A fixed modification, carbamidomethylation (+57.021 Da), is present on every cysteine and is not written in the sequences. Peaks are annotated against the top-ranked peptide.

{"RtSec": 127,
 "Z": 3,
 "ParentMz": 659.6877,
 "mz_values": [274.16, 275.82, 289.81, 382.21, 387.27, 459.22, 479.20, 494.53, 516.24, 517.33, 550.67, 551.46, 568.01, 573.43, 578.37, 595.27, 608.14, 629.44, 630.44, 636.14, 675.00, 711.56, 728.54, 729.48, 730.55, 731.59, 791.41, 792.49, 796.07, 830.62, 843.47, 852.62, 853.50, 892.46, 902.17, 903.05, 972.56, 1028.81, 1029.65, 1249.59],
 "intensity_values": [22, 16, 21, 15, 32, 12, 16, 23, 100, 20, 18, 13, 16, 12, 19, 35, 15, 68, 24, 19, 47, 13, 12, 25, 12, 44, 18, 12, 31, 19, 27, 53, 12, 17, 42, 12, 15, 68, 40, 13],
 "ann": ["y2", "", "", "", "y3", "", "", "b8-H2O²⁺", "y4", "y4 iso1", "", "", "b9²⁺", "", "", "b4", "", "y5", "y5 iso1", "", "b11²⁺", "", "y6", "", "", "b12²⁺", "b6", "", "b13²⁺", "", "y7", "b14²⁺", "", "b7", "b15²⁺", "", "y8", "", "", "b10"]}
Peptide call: [+42.0106]-LYFEPVTLEDVLEIVR
Confidence: very likely, 85%
Elemental formula: C93H145N19O28; Cleavages seen: 11 of 15; Stretches of unproven order: L1-E4, P5-V6

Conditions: Protease used: trypsin. The experiment used LTQ Orbitrap Velos as its mass spectrometer. Fragment masses are of low resolution, good to about 0.5 m/z.